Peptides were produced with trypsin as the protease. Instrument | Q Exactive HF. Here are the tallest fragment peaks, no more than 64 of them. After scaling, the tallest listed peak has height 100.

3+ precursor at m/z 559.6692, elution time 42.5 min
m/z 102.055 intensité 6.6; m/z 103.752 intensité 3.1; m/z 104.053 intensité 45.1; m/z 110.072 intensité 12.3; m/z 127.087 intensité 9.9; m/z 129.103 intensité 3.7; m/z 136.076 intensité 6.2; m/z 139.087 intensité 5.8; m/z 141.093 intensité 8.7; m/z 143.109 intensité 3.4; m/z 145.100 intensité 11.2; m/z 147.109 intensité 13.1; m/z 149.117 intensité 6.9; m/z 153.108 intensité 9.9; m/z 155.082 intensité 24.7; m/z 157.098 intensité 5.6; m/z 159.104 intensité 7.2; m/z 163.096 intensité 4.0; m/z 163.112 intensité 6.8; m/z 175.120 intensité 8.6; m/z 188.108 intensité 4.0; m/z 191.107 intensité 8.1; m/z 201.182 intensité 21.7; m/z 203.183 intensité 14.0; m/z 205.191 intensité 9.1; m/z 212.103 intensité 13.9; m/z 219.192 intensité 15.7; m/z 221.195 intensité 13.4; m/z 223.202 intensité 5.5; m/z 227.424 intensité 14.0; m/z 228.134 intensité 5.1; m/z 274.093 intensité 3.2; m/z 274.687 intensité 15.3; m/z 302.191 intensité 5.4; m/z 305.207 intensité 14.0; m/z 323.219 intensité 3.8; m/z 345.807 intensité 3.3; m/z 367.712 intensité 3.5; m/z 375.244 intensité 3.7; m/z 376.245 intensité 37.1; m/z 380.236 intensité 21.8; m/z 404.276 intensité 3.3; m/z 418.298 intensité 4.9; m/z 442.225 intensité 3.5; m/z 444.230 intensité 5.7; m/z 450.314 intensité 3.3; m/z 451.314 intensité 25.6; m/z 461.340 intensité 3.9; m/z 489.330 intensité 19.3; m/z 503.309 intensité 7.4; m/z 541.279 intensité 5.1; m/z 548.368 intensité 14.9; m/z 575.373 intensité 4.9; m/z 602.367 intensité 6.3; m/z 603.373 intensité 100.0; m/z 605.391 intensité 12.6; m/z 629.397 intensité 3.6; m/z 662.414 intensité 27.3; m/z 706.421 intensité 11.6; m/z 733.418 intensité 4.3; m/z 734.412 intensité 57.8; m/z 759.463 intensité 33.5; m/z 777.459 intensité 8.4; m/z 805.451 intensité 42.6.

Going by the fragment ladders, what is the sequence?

The 3+ precursor at m/z 559.6692 corresponds to a neutral mass of 1675.986 Da.

Beginning at water plus a proton (19.018), read the y ions from the C-terminus:
y1 451.314: +432.296 = K(+304.21)
y2 548.368: +97.054 = P
y3 605.391: +57.023 = G
y4 662.414: +57.023 = G
y5 759.463: +97.049 = P
Gap from the last y ion to MH+: 917.53 = a gap, not read here

For the b series, read from the N-terminus and start from a proton (1.007):
b1 376.245: +375.238 = A with the terminal +304.21
b2 489.330: +113.085 = L/I
b3 603.373: +114.043 = N
b4 734.412: +131.039 = M
b5 805.451: +71.039 = A

Joining the ladders at b 805.451 and y 759.463: 113.09 = L/I

The match is the peptide [iTRAQ8plex]-ALNMAIPGGPK[iTRAQ8plex]. Its calculated mass is 1675.990 Da. Caveat: nothing in these steps tells L from I.

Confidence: 0.99
Peak labels: 451.314 = y1 | 548.368 = y2 | 274.687 = y2^2 | 605.391 = y3 | 662.414 = y4 | 759.463 = y5 | 380.236 = y5^2 | 376.245 = b1 | 489.330 = b2 | 603.373 = b3 | 734.412 = b4 | 805.451 = b5 | 461.340 = a2 | 575.373 = a3 | 706.421 = a4 | 777.459 = a5 | 127.087 = PG-CO internal | 155.082 = PG internal | 212.103 = PGG internal | 228.134 = LN internal | 104.053 = imm M